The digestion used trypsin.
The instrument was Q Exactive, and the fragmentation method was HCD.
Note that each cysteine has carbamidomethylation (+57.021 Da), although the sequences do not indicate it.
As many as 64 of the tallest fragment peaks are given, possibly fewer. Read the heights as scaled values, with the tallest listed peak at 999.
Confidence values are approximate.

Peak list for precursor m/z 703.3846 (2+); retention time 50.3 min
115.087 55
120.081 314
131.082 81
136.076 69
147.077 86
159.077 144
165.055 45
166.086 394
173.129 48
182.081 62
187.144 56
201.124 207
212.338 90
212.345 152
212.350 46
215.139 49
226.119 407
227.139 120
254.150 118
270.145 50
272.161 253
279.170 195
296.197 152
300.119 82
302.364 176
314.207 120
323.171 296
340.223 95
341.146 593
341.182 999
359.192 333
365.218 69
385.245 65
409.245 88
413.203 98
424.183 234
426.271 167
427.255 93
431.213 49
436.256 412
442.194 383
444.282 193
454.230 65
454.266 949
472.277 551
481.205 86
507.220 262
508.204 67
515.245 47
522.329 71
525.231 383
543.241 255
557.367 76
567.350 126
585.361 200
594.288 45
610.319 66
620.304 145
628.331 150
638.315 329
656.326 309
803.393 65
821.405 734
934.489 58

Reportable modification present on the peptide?
Negative.

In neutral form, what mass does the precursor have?
The expression (m/z − 1.00728) × 2 evaluates to 1404.755 Da.

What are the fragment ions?
imm. F (120.081), a2 (131.082), b2 (159.077), y1 (166.086), int. IS-CO (173.129), int. TL-CO (187.144), int. IS (201.124), int. TL (215.139), int. PQ (226.119), b3-H2O (254.150), b3 (272.161), y2 (279.170), int. ISL-H2O (296.197), int. ISL (314.207), int. PQD (341.146), b4-H2O (341.182), b4 (359.192), int. AISL (385.245), int. DTTL (431.213), int. PQDT (442.194), a5 (444.282), int. IPQD (454.230), b5-H2O (454.266), b5 (472.277), int. PQDTT (543.241), a6 (557.367), b6-H2O (567.350), b6 (585.361), int. PQDTTL (656.326), y7-H2O (803.393), y7 (821.405), y8 (934.489)

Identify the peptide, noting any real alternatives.
SAISLIPQDTTLF
Confidence in the match: 99%
Alternative assignments: none in contention